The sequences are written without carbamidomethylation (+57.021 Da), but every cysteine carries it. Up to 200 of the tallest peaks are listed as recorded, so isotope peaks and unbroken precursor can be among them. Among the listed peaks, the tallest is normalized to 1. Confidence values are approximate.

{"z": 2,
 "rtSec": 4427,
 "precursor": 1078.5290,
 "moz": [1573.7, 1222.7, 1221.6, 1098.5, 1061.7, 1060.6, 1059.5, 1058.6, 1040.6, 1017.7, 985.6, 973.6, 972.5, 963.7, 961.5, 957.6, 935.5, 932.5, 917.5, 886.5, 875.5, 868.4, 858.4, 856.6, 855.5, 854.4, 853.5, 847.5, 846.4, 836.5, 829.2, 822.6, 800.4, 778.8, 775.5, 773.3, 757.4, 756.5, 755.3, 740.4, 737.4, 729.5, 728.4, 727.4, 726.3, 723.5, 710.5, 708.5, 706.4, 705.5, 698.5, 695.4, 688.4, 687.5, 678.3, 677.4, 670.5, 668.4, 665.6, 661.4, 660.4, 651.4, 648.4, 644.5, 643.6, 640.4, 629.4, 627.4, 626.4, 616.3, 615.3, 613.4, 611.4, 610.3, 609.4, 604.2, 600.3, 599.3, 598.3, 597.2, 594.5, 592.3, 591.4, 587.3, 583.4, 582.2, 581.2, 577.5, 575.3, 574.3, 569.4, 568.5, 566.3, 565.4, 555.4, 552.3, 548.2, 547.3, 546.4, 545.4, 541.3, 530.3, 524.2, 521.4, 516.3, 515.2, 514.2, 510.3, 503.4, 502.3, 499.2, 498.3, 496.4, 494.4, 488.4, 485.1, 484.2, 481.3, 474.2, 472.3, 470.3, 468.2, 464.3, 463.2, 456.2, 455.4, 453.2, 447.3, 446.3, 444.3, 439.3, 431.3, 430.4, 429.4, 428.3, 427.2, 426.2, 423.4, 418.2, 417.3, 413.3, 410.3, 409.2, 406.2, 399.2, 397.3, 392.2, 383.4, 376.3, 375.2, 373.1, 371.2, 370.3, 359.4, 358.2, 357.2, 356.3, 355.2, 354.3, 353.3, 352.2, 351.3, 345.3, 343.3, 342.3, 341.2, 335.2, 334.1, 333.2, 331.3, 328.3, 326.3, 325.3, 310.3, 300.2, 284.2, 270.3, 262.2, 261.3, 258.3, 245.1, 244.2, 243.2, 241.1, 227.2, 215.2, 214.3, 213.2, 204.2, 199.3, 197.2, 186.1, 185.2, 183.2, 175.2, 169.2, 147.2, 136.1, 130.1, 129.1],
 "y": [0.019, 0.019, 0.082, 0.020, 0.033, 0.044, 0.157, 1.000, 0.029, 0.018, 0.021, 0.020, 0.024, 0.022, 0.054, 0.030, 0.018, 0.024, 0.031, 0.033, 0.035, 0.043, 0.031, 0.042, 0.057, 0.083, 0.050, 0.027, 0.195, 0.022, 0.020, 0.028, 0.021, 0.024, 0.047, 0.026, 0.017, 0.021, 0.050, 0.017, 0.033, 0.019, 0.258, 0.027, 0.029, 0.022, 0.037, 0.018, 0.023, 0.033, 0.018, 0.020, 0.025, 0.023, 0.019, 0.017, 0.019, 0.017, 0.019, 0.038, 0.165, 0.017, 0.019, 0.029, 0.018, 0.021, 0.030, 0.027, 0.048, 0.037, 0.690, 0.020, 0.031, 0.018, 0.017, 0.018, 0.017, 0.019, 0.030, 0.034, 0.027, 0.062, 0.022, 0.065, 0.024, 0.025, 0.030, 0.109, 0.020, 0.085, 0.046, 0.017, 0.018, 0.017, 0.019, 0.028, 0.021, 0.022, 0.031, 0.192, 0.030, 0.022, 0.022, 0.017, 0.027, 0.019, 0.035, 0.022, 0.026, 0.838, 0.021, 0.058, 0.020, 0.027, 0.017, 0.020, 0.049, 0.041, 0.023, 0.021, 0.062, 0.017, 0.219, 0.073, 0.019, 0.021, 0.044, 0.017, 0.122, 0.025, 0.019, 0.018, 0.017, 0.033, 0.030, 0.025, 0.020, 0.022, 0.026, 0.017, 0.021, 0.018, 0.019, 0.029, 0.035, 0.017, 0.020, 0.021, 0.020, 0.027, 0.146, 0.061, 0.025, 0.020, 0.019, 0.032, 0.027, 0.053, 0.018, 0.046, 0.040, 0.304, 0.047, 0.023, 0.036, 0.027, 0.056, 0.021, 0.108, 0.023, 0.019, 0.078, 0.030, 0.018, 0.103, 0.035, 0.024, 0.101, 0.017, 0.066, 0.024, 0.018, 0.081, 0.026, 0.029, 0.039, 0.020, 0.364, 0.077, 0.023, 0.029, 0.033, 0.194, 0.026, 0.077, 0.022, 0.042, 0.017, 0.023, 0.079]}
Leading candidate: LVLEGAN(-nh3)GPTYPDADDVLASR
Estimated confidence: 70%
Not ruled out: none found
Measured neutral mass: 2155.043 Da
Ion assignments: 175.2 (y1); 262.2 (y2); 333.2 (y3); 446.3 (y4); 545.4 (y5); 660.4 (y6); 775.5 (y7); 846.4 (y8); 961.5 (y9); 1058.6 (y10); 1221.6 (y11); 213.2 (b2); 326.3 (b3); 737.4 (b8); 1098.5 (b11); 245.1 (y2-NH3); 1040.6 (y10-H2O); 494.4 (b5-H2O); 917.5 (b10-H2O); 185.2 (a2); 447.3 (y4 iso1); 546.4 (y5 iso1); 661.4 (y6 iso1); 847.5 (y8 iso1); 1059.5 (y10 iso1); 1222.7 (y11 iso1)

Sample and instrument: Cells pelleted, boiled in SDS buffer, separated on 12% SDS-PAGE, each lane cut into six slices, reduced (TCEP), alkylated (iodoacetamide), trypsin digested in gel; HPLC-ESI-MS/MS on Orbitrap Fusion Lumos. Proteolytic enzyme: trypsin. Instrument of acquisition: Orbitrap Fusion Lumos. MS2 resolution: low (0.5 m/z tolerance).